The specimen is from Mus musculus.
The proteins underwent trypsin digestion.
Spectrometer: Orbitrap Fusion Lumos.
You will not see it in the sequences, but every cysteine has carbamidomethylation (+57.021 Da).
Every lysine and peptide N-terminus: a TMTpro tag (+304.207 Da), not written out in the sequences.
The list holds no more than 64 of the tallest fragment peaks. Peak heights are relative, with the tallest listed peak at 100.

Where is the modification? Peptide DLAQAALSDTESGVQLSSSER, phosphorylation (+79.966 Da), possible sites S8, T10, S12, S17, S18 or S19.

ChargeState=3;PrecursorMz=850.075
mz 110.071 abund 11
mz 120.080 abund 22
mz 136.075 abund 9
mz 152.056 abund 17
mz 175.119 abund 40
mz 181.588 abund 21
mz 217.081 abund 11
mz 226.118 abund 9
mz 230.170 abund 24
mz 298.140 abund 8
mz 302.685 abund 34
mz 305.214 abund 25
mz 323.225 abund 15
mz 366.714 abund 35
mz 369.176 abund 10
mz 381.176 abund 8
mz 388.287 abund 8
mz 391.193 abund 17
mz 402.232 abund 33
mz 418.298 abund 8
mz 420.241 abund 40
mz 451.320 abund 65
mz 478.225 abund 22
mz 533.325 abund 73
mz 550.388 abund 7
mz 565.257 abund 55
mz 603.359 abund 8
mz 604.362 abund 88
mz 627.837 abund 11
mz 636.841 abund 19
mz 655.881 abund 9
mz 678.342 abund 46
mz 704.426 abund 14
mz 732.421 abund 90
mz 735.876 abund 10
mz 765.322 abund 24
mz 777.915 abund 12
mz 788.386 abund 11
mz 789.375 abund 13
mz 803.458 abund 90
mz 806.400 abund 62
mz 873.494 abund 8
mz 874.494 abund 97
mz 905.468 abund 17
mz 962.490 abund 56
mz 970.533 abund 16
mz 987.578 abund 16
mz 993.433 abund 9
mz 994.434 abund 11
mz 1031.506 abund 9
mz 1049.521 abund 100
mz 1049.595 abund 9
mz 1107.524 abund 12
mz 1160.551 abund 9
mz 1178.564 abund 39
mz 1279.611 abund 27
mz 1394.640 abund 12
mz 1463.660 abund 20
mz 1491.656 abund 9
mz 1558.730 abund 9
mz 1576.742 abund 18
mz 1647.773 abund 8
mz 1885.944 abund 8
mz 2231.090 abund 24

Position of the modification: S8. Written out: DLAQAALS(ph)DTESGVQLSSSER. Looking at y12 at 1279.611 and y13 at 1394.640, the match is with S8, not with T10. A fit to y10 at 1049.521, y11 at 1178.564 and y12 at 1279.611 is obtained with S8 and not with S12. The fragment evidence, y7 at 806.400, y9 at 962.490 and y10 at 1049.521, agrees with S8 but not with S17.

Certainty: 99%
Fragment annotation: y1 at 175.12, int(DT) at 217.08, whole tag at 305.21, y3 at 391.19, b1 at 420.24, y4 at 478.23, b2 at 533.33, y5 at 565.26, b3 at 604.36, y6 at 678.34, a4 at 704.43, b4 at 732.42, y7-H2O at 788.39, y7-NH3 at 789.38, b5 at 803.46, y7 at 806.40, b6 at 874.49, y8 at 905.47, y9 at 962.49, b7 at 987.58, y10-H2O at 1031.51, y10 at 1049.52, y11-H2O at 1160.55, y11 at 1178.56, y12 at 1279.61, y13 at 1394.64, y14-H3PO4 at 1463.66, y15-H3PO4 at 1576.74, y16-H3PO4 at 1647.77